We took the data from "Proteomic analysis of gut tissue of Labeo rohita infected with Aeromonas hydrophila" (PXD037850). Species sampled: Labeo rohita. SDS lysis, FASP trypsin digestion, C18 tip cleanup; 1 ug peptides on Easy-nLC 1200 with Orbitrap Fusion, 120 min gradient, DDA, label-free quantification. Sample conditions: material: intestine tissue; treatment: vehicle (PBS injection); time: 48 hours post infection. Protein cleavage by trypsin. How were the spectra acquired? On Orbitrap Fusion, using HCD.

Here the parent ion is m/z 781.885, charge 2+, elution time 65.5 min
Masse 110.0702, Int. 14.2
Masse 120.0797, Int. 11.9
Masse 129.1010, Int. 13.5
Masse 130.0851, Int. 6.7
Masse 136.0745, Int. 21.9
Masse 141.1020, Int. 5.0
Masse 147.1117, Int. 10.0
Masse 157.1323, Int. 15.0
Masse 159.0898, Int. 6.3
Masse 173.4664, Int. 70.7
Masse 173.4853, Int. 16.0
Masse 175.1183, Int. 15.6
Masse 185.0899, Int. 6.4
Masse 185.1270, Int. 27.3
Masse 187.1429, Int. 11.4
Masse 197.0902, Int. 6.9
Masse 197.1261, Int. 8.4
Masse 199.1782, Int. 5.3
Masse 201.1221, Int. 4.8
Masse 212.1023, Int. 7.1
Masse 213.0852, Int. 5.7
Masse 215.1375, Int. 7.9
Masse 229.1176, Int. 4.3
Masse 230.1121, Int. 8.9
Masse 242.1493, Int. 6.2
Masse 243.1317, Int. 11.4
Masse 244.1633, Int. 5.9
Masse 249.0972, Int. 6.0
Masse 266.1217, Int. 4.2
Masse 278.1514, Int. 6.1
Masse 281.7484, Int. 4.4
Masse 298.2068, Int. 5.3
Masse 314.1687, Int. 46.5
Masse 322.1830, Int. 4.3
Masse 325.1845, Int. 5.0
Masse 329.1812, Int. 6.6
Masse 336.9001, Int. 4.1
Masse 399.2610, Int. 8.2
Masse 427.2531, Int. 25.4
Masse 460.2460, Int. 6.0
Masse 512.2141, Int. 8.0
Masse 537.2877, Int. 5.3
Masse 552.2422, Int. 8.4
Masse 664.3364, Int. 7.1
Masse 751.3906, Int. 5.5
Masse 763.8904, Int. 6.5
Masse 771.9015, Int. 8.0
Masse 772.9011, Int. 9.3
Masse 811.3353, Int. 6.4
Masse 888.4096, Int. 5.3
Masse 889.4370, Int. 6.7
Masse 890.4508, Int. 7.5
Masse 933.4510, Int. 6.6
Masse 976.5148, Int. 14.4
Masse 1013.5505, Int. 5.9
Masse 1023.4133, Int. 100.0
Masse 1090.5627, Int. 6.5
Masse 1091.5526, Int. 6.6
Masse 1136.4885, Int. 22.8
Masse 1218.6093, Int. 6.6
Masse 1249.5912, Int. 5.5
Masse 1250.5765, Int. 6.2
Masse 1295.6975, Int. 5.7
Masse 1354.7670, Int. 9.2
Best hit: ALEILPDC(+57.02)VC(+57.02)SSAK
Estimated confidence: 99%
PTMs: carbamidomethylation on C8 and carbamidomethylation on C10
Elemental formula: C65H111N17O23S2
Calculated monoisotopic mass: 1561.7480 Da
Intensity explained: 40%
Bonds covered: 7 of 13
Assignments: y1-18 at 129.1010 | y1-17 at 130.0851 | y1 at 147.1117 | a2 at 157.1323 | b2 at 185.1270 | y2-17 at 201.1221 | b3 at 314.1687 | b4 at 427.2531 | y9^2 at 512.2141 | y5 at 552.2422 | y7 at 811.3353 | y9 at 1023.4133 | y10 at 1136.4885 | y11 at 1249.5912